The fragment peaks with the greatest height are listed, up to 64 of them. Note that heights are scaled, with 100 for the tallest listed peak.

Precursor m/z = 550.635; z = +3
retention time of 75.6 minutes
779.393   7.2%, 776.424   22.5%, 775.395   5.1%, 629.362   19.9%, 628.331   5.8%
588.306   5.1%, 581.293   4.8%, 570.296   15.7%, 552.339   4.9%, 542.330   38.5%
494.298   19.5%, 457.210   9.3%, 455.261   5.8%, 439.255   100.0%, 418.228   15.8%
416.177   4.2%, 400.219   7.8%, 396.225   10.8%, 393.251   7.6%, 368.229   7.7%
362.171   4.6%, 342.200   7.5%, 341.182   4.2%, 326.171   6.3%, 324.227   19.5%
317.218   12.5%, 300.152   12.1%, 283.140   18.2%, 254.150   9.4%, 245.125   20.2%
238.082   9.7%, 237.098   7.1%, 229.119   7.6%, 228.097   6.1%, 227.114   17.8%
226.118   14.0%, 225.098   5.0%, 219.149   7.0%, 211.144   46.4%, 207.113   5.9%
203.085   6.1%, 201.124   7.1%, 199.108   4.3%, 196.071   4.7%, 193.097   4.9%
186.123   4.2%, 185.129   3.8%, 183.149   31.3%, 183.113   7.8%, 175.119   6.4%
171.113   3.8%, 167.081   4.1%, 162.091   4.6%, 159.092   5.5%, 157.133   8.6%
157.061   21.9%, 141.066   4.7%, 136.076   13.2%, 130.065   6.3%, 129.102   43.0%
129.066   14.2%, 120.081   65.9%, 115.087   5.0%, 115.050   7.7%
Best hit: LDGKDVFVFSPQGIK (firm, 99%)
Intensity explained: 33%
Protein: Sucrose-6-phosphate hydrolase (BG04_775, A0A0B6AKM6)
Order taken from the database: L1-D2, G3-V6, P11-Q12, G13-K15
Interpreted peaks: 317.218 [y3]; 542.330 [y5]; 629.362 [y6]; 776.424 [y7]; 229.119 [b2]; 628.331 [b6]; 775.395 [b7]; 129.102 [y1-H2O]; 396.225 [b4-H2O]; 199.108 [b4-NH3(2+)]; 201.124 [a2]; 283.140 [internal PQG]; 362.171 [internal DVF]; 400.219 [internal GKDV]; 416.177 [internal DGKD]; 120.081 [immonium F]

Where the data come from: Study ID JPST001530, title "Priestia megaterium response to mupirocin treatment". Origin (species): Priestia megaterium NBRC 15308 = ATCC 14581. Proteomic analysis of Priestia megaterium cells on a Q Exactive mass spectrometer. Experimental condition: strain: NBRC 15308 (ATCC 14581). The protease here was trypsin. Spectrometer: Q Exactive.